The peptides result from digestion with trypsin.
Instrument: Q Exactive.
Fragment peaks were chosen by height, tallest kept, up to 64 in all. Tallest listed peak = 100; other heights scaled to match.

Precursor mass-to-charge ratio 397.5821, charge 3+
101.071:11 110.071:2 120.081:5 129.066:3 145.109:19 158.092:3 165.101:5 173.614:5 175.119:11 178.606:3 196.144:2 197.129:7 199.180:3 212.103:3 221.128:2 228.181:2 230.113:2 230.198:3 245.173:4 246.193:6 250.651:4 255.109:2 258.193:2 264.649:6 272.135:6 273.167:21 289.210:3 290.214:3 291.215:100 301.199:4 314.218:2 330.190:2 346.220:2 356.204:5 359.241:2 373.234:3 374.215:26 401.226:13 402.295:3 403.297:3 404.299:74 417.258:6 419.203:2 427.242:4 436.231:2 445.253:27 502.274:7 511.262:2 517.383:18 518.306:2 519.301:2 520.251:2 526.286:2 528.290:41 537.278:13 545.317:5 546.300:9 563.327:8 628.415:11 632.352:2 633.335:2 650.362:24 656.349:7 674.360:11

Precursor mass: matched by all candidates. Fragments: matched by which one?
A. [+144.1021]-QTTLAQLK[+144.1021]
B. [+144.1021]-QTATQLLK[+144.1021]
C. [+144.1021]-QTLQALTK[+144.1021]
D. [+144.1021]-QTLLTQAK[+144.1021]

Answer: B, [+144.1021]-QTATQLLK[+144.1021]. Ion types: b and y; matched: 4 for A, 8 for B, 3 for C and 3 for D.

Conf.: near certain
Fragment annotation: 291.22 is y1 | 404.30 is y2 | 517.38 is y3 | 273.17 is b1 | 374.22 is b2 | 445.25 is b3 | 546.30 is b4 | 674.36 is b5 | 628.42 is y4-NH3 | 356.20 is b2-H2O | 427.24 is b3-H2O | 528.29 is b4-H2O | 656.35 is b5-H2O | 245.17 is a1 | 346.22 is a2 | 417.26 is a3 | 518.31 is a4 | 212.10 is int TQ-H2O | 230.11 is int TQ | 101.07 is imm Q | 145.11 is whole tag